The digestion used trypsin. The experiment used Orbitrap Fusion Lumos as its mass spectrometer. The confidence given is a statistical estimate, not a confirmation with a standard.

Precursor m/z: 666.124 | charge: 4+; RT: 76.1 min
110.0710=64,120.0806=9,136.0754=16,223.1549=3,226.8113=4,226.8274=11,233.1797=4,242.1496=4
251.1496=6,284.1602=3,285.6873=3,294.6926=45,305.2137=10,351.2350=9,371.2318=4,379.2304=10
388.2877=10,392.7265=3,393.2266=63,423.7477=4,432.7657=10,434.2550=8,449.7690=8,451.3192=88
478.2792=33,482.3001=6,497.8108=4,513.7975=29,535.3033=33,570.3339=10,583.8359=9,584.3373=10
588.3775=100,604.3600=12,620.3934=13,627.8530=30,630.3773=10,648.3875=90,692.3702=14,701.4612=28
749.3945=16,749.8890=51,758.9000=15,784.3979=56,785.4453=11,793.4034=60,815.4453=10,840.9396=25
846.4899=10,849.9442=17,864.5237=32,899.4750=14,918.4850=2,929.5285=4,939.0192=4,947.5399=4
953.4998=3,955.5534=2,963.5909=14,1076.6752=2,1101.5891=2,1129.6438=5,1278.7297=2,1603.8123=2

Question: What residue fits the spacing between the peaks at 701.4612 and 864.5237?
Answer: Taking the difference yields 163.0625, in agreement with tyrosine (Y), residue mass 163.0633.

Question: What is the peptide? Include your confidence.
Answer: (tmtpro)-ETIHLGALDEDSIVYIHK(tmtpro)
Est. probability: 99%

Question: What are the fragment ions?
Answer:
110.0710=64 [immonium H],120.0806=9 [unknown],136.0754=16 [immonium Y],223.1549=3 [internal-IH-CO],226.8113=4 [unknown],226.8274=11 [unknown],233.1797=4 [unknown],242.1496=4 [internal-LGA]
251.1496=6 [internal-IH],284.1602=3 [unknown],285.6873=3 [unknown],294.6926=45 [y2++],305.2137=10 [whole tag],351.2350=9 [y3++],371.2318=4 [unknown],379.2304=10 [unknown]
388.2877=10 [unknown],392.7265=3 [unknown],393.2266=63 [b4++],423.7477=4 [unknown],432.7657=10 [y4++],434.2550=8 [b1],449.7690=8 [b5++],451.3192=88 [y1]
478.2792=33 [b6++],482.3001=6 [y5++],497.8108=4 [unknown],513.7975=29 [b7++],535.3033=33 [b2],570.3339=10 [b8++],583.8359=9 [unknown],584.3373=10 [unknown]
588.3775=100 [y2],604.3600=12 [unknown],620.3934=13 [a3],627.8530=30 [b9++],630.3773=10 [b3-H2O],648.3875=90 [b3],692.3702=14 [b10++],701.4612=28 [y3]
749.3945=16 [unknown],749.8890=51 [b11++],758.9000=15 [unknown],784.3979=56 [b12-H2O++],785.4453=11 [b4],793.4034=60 [b12++],815.4453=10 [unknown],840.9396=25 [b13-H2O++]
846.4899=10 [unknown],849.9442=17 [b13++],864.5237=32 [y4],899.4750=14 [b14++],918.4850=2 [unknown],929.5285=4 [unknown],939.0192=4 [y14++],947.5399=4 [unknown]
953.4998=3 [unknown],955.5534=2 [b6],963.5909=14 [y5],1076.6752=2 [y6],1101.5891=2 [unknown],1129.6438=5 [unknown],1278.7297=2 [y8],1603.8123=2 [unknown]

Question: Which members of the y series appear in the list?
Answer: y1, y2, y3, y4, y5, y6, y8 and y14.

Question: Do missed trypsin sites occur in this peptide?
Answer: Missed cleavages: none.